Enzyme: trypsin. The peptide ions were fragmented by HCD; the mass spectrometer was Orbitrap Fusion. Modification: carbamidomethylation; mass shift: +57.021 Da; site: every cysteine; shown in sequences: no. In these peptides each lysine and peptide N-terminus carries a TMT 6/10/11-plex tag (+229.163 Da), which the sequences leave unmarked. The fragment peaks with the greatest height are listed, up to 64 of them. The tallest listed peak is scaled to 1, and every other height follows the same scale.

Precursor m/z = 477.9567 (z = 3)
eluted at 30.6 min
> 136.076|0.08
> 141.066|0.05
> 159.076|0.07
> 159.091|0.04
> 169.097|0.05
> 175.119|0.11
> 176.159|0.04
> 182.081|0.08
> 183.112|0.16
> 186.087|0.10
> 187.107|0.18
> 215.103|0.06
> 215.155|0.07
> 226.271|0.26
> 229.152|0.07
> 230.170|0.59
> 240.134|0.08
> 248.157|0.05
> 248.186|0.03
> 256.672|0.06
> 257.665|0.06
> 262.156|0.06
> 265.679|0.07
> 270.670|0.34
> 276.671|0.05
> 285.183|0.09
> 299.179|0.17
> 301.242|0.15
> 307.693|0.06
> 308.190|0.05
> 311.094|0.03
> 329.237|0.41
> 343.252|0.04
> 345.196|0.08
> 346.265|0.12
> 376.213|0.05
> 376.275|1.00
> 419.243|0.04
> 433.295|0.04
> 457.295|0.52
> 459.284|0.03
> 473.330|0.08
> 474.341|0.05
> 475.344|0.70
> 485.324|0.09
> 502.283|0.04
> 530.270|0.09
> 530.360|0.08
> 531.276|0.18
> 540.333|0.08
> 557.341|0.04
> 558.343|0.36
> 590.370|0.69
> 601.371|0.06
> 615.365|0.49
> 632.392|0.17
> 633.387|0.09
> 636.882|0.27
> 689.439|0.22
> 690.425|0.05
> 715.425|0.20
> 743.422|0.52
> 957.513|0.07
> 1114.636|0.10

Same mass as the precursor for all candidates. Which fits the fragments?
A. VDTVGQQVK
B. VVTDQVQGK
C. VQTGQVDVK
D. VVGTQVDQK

Candidate C. Matched fragment ions of the b and y series: 4 for A, 3 for B, 10 for C and 3 for D.

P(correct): 0.99
Peak identities: 141.07 [int(TG-H2O)], 159.08 [int(TG)], 186.09 [int(GQ)], 187.11 [int(VD-CO)], 215.10 [int(VD)], 230.17 [cleaved tag], 301.24 [a1], 329.24 [b1], 376.28 [y1], 457.30 [b2], 475.34 [y2], 540.33 [b3-H2O], 558.34 [b3], 590.37 [y3], 615.37 [b4], 689.44 [y4], 715.43 [a5], 743.42 [b5], 957.51 [b7]